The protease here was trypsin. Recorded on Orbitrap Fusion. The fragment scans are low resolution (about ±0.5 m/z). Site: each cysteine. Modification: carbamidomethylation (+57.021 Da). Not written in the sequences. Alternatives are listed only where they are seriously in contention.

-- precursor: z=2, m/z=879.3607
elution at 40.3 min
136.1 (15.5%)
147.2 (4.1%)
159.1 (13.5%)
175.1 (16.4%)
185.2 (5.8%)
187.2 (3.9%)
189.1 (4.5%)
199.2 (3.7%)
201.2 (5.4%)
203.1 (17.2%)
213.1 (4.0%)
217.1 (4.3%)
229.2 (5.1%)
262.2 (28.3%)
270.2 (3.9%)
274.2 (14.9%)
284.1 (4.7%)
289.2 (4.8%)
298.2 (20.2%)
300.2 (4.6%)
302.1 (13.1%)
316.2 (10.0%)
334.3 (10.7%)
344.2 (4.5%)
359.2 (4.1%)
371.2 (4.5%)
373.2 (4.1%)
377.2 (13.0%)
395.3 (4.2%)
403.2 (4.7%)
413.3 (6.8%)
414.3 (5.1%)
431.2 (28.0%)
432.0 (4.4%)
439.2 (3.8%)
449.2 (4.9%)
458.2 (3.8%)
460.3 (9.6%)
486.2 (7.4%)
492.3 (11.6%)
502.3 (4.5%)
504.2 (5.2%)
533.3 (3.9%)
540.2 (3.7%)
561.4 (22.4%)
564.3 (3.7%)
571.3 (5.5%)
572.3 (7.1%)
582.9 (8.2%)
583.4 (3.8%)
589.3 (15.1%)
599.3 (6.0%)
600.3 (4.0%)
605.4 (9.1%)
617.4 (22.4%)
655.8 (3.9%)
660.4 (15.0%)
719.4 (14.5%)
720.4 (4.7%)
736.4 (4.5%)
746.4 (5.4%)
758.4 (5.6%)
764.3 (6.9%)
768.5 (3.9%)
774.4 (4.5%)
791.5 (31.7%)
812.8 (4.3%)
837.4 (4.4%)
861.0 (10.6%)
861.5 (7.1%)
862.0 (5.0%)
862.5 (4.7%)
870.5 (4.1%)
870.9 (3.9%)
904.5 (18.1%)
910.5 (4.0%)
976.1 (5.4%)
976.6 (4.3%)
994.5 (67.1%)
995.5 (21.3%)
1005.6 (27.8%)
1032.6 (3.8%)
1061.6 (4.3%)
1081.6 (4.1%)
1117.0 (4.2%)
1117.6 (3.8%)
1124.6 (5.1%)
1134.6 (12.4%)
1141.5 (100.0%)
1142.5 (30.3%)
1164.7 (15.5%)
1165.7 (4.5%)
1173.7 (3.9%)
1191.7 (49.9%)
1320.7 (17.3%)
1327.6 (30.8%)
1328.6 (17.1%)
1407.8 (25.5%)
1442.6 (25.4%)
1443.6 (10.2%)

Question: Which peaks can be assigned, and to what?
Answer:
| m/z | ion |
|---|---|
| 262.2 | y2 |
| 377.2 | y3 |
| 492.3 | y4 |
| 605.4 | y5 |
| 719.4 | y6 |
| 994.5 | y8 |
| 1141.5 | y9 |
| 571.3 | y9^2 |
| 1327.6 | y10 |
| 1442.6 | y11 |
| 203.1 | b2 |
| 316.2 | b3 |
| 431.2 | b4 |
| 617.4 | b5 |
| 764.3 | b6 |
| 359.2 | y3-H2O |
| 1124.6 | y9-NH3 |
| 185.2 | b2-H2O |
| 298.2 | b3-H2O |
| 413.3 | b4-H2O |
| 599.3 | b5-H2O |
| 746.4 | b6-H2O |
| 403.2 | a4 |
| 589.3 | a5 |
| 736.4 | a6 |
| 175.1 | y1 or a2 |
| 870.5 | p-H2O^2 |
| 159.1 | imm. W |
| 720.4 | y6 M+1 |
| 995.5 | y8 M+1 |
| 1142.5 | y9 M+1 |
| 1328.6 | y10 M+1 |
| 1443.6 | y11 M+1 |

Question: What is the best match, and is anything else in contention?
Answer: DSLDWFDCNLDDSR, probability 0.99

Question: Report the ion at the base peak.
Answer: That peak, m/z 1141.5, is y9: the last 9 residues (FDCNLDDSR), charge 1+.

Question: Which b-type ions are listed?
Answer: b2, b3, b4, b5 and b6.

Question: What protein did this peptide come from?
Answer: DUF432 domain-containing protein (Nmar_0972, A9A3D6), residues 128 to 141.

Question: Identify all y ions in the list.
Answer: y2, y3, y4, y5, y6, y8, y9, y10 and y11.